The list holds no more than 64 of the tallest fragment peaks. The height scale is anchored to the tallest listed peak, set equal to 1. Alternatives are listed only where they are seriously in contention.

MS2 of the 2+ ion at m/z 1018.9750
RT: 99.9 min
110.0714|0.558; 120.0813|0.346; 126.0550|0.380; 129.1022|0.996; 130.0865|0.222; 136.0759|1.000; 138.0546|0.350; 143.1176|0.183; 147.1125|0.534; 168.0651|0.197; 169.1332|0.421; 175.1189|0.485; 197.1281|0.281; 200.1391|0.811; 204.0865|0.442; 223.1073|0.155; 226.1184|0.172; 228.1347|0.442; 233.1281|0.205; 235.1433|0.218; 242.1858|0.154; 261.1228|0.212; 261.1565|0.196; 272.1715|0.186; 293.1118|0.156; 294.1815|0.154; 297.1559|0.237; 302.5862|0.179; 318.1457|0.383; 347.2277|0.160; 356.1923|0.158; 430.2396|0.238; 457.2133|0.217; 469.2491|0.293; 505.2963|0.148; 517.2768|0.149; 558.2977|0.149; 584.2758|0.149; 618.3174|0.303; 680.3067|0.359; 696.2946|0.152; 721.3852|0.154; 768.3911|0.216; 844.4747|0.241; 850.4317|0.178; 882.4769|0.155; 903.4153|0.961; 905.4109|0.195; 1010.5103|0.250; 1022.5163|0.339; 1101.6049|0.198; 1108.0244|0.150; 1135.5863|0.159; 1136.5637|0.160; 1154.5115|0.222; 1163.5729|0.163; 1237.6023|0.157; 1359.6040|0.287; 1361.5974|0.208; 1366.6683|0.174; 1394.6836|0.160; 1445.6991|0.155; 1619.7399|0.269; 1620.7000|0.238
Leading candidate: YSYETGNSITAEEQGFLK
Reliability: 90%
Alternatives: n/a
PTMs: none | Formula: C90H133N21O33 | Monoisotopic mass: 2035.9375 Da | Error: -1.0 ppm | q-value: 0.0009 | Protein match: Uncharacterized protein (GEV33_012712, A0A8J6H8K1) | Protein positions: 309-326 | Organism: Tenebrio molitor | Precursor neutral mass: 2035.935 Da | Residues the ladder does not order: Y1-S8, T10-A11, E13-L17
What each peak is: y1 = 147.11 | y6 = 721.39 | y7 = 850.43 | y9 = 1022.52 | y10 = 1135.59 | y1-H2O = 129.10 | y1-NH3 = 130.09 | y2-H2O = 242.19 | a2 = 223.11 | immonium F = 120.08 | immonium Y = 136.08

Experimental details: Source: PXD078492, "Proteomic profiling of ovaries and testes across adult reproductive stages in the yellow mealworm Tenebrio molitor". Taxonomy: Tenebrio molitor. Sample conditions: material: ovary; time: 1 days post-eclosion. The digestion used trypsin. Measured on Q Exactive HF (HCD).